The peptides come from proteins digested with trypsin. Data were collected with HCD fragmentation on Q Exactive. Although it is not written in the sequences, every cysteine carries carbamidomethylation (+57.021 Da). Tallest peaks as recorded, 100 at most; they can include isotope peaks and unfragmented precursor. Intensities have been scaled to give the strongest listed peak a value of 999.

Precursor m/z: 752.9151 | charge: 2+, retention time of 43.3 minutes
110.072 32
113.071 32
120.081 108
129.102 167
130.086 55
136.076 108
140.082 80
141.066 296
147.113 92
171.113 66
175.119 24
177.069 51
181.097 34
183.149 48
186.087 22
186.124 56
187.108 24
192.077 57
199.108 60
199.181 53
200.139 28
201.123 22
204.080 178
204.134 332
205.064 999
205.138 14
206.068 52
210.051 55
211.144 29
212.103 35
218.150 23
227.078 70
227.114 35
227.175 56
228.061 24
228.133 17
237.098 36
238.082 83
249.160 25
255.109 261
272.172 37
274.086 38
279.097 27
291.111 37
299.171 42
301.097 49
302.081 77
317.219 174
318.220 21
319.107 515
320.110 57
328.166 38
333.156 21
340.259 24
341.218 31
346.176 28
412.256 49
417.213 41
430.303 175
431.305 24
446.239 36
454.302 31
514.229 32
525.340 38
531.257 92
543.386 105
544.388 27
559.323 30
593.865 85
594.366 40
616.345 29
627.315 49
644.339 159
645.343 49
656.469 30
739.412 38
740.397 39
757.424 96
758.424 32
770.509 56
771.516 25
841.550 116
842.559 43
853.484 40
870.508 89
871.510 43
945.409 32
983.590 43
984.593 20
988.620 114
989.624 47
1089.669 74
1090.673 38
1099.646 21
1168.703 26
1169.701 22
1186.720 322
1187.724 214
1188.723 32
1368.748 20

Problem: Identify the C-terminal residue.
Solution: K, lysine.

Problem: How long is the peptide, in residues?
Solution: 14 residues.

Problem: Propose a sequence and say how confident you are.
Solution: M[+15.9949]GNPTFANIILLGK
Confidence: 0.99

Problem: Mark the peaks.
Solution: 120.08 is imm F, 129.10 is y1-H2O, 130.09 is y1-NH3, 141.07 is b2-CH4SO, 147.11 is y1, 171.11 is int(LG), 177.07 is a2, 181.10 is int(PT-H2O), 186.09 is int(AN), 186.12 is y2-H2O, 187.11 is y2-NH3, 199.11 is int(PT), 199.18 is int(II-CO), 200.14 is int(NI-CO), 204.13 is y2, 205.06 is b2, 205.14 is y2 iso1, 206.07 is b2 iso1, 212.10 is int(NP), 227.18 is int(II), 228.13 is int(NI), 255.11 is b3-CH4SO, 291.11 is a3, 299.17 is int(ANI), 301.10 is b3-H2O, 302.08 is b3-NH3, 317.22 is y3, 318.22 is y3 iso1, 319.11 is b3, 320.11 is b3 iso1, 328.17 is int(PTF-H2O), 333.16 is int(FAN), 340.26 is int(IIL), 341.22 is int(NII), 346.18 is int(PTF), 412.26 is int(ANII), 417.21 is int(PTFA), 430.30 is y4, 431.31 is y4 iso1, 446.24 is int(FANI), 454.30 is int(NIIL), 531.26 is int(PTFAN), 543.39 is y5, 544.39 is y5 iso1, 593.87 is y11++, 594.37 is y11++ iso1, 644.34 is int(PTFANI), 645.34 is int(PTFANI) iso1, 656.47 is y6, 770.51 is y7, 771.52 is y7 iso1, 841.55 is y8, 842.56 is y8 iso1, 945.41 is b9-NH3, 988.62 is y9, 989.62 is y9 iso1, 1089.67 is y10, 1090.67 is y10 iso1, 1168.70 is y11-H2O, 1169.70 is y11-H2O iso1, 1186.72 is y11, 1187.72 is y11 iso1, 1188.72 is y11 iso2